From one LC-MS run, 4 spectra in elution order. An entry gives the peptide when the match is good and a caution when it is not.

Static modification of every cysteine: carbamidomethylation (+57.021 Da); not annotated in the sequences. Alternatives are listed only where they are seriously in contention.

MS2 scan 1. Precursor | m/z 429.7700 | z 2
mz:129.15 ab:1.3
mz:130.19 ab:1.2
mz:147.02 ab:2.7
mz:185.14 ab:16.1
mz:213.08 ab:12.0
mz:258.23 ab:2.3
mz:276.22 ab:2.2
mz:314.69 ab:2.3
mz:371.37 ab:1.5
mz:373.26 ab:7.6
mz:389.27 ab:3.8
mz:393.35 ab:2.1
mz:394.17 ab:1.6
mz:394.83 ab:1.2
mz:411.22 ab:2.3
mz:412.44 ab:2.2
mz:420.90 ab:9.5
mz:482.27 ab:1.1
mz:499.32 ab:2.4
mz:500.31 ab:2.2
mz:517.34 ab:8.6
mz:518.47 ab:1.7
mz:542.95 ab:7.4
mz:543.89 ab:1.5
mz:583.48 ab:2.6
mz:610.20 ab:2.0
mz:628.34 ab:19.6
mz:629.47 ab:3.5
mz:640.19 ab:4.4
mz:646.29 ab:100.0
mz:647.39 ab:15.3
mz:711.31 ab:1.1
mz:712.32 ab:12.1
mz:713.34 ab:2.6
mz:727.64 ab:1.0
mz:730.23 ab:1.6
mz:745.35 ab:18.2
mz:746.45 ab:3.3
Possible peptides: {"IVEKLEK": "fairly high"}
Modified residues: none
Neutral mass: 857.525 Da
Peak labels:
* 147.02 = y1
* 185.14 = a2
* 213.08 = b2
* 276.22 = y2
* 373.26 = y6²⁺
* 389.27 = y3
* 420.90 = precursor-H2O²⁺
* 499.32 = y4-H2O
* 517.34 = y4
* 518.47 = y4 iso1
* 628.34 = y5-H2O
* 629.47 = y5-H2O iso1
* 646.29 = y5
* 647.39 = y5 iso1
* 712.32 = b6
* 713.34 = b6 iso1
* 745.35 = y6
* 746.45 = y6 iso1

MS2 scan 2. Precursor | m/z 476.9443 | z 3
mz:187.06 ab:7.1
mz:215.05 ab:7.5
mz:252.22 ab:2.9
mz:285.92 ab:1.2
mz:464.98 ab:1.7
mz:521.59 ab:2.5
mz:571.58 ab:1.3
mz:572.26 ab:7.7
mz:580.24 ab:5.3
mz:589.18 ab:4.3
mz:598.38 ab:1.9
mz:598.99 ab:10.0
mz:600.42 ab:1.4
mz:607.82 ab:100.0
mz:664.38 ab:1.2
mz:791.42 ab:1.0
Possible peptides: {"VDATQGRSRGLLR": "medium"}
Neutral mass: 1427.811 Da
Peak labels:
* 187.06 = a2
* 215.05 = b2
* 521.59 = y9²⁺
* 598.99 = y11-H2O²⁺
* 607.82 = y11²⁺

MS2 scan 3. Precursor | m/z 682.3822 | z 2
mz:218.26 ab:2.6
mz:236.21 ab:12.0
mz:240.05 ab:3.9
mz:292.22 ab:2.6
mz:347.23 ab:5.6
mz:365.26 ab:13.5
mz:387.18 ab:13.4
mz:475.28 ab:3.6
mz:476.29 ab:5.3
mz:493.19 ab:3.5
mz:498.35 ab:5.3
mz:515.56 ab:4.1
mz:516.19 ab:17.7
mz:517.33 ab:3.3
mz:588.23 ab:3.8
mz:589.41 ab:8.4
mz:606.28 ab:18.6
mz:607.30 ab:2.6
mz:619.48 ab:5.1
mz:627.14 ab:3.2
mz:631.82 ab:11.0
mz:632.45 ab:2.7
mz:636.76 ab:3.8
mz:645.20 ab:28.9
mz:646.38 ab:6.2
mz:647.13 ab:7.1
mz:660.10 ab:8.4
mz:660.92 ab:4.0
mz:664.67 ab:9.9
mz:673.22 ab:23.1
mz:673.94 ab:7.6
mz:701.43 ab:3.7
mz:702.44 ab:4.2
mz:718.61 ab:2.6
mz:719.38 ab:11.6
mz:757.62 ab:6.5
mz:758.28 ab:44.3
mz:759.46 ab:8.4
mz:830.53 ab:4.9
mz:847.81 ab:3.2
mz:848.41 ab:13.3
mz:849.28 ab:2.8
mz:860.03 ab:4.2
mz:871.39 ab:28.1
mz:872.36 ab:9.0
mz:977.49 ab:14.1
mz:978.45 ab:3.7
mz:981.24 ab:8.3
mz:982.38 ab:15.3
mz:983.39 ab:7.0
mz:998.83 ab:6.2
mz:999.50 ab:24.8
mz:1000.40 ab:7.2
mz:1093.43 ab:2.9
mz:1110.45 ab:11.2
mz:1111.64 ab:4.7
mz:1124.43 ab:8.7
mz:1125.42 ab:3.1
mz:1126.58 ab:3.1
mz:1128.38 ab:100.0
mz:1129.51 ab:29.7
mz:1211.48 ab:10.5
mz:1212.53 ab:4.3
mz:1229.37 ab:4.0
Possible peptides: {"[Acetyl]-DTKEEILKAFK": "fairly high"}
Modified residues: acetylation on the N-terminus
Neutral mass: 1362.750 Da
Peak labels:
* 347.23 = y3-H2O
* 365.26 = y3
* 387.18 = b3
* 475.28 = y4-H2O
* 476.29 = y4-NH3
* 493.19 = y4
* 516.19 = b4
* 517.33 = b4 iso1
* 606.28 = y5
* 607.30 = y5 iso1
* 627.14 = b5-H2O
* 645.20 = b5
* 646.38 = b5 iso1
* 673.22 = precursor-H2O²⁺
* 701.43 = y6-H2O
* 702.44 = y6-NH3
* 719.38 = y6
* 758.28 = b6
* 759.46 = b6 iso1
* 830.53 = y7-H2O
* 848.41 = y7
* 849.28 = y7 iso1
* 871.39 = b7
* 872.36 = b7 iso1
* 977.49 = y8
* 978.45 = y8 iso1
* 982.38 = b8-NH3
* 983.39 = b8-NH3 iso1
* 999.50 = b8
* 1000.40 = b8 iso1

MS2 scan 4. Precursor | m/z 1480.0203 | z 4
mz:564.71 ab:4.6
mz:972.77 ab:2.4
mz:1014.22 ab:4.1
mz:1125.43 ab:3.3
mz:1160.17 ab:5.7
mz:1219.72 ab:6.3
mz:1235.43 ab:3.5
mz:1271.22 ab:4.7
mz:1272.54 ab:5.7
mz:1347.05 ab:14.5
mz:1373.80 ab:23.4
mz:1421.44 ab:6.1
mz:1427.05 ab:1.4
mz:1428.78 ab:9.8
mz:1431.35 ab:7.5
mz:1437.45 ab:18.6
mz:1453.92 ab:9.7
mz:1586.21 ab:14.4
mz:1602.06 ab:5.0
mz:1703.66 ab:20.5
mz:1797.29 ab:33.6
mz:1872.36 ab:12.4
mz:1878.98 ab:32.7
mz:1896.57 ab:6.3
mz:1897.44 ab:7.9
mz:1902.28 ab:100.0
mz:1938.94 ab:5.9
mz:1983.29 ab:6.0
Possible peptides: not identified
Neutral mass: 5916.052 Da

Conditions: The sample is from Homo sapiens. SILAC-labelled cell lysates (SW480 light, SW620 heavy) mixed, digested, separated by strong cation exchange fractionation followed by reversed-phase nanoLC-MS/MS with CID on an LTQ Orbitrap Velos. For digestion, trypsin was used. Data were collected on LTQ Orbitrap Velos. Fragments were measured at unit resolution, so match them within 0.5 m/z.